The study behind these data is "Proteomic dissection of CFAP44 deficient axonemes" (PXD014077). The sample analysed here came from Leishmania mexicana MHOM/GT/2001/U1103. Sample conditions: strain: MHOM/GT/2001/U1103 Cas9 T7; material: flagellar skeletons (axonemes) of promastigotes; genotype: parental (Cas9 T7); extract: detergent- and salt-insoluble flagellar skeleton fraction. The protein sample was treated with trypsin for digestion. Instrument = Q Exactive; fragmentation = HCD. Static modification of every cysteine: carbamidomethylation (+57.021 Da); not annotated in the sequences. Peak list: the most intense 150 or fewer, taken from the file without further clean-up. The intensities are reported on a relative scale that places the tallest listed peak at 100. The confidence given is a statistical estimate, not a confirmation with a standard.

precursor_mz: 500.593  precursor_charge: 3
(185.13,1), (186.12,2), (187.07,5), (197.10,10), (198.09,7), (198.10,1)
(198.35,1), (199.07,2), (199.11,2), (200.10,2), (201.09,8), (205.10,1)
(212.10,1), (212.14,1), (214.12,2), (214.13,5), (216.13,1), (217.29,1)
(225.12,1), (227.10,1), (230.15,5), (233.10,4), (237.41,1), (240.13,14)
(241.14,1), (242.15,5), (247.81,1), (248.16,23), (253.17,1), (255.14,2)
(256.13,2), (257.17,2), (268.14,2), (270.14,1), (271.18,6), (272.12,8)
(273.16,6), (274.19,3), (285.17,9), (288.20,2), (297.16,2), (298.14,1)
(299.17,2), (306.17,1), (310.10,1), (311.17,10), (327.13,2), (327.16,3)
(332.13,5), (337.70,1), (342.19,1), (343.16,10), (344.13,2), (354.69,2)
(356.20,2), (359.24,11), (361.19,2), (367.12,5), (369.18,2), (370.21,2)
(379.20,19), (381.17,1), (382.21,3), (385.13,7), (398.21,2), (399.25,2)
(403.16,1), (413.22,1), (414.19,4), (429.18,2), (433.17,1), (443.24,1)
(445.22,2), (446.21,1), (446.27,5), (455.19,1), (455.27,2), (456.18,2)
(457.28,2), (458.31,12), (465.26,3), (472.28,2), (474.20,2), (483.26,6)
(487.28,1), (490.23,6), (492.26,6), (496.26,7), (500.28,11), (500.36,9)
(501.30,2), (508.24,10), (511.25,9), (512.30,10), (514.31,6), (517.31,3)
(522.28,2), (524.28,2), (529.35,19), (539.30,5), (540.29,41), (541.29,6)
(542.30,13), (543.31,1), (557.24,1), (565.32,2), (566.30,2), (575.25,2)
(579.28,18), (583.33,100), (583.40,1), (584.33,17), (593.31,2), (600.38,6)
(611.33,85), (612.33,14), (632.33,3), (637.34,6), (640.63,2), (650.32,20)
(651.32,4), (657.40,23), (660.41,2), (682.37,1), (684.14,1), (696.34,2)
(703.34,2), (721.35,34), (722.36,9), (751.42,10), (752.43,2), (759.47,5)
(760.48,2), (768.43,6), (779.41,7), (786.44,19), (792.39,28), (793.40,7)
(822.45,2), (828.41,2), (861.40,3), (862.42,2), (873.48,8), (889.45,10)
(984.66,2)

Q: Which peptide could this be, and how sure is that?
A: GRAPTGAPAAAAEMTK [almost certain]

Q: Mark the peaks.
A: b2-NH3+ = 197.10, int(PT) = 199.11, int(AE) = 201.09, int(MT-CO) = 205.10, b2+ = 214.13, y2-H2O+ = 230.15, int(MT) = 233.10, int(APA) = 240.13, int(APA) isotope = 241.14, y2+ = 248.16, int(PTG) = 256.13, a3+ = 257.17, b3-NH3+ = 268.14, int(APT) = 270.14, int(AAE) = 272.12, b3+ = 285.17, b7-H2O++ = 297.16, b7++ = 306.17, int(APAA) = 311.17, int(APTG) = 327.16, int(AEM) = 332.13, int(AAAE) = 343.16, b8++ = 354.69, y3-H2O+ = 361.19, y3+ = 379.20, int(PAAAA) = 382.21, int(AEMT) = 433.17, y9++ = 445.22, a5+ = 455.27, b5-H2O+ = 465.26, b5+ = 483.26, y4-H2O+ = 490.23, y4+ = 508.24, int(PAAAAE) = 511.25, a6+ = 512.30, b6-H2O+ = 522.28, b6+ = 540.29, b6+ isotope = 541.29, y5+ = 579.28, a7+ = 583.33, a7+ isotope = 584.33, b7-H2O+ = 593.31, b7+ = 611.33, b7+ isotope = 612.33, y6+ = 650.32, y6+ isotope = 651.32, y7-H2O+ = 703.34, y7+ = 721.35, y7+ isotope = 722.36, a9+ = 751.42, a9+ isotope = 752.43, b9+ = 779.41, y8+ = 792.39, y8+ isotope = 793.40, y9+ = 889.45
Probably co-isolated: QSEGAAVAIR (2+, m/z 501.27): y2+ = 288.20, y3+ = 359.24, y4+ = 458.31, y5+ = 529.35, y6+ = 600.38, y7+ = 657.40, y8+ = 786.44, y9+ = 873.48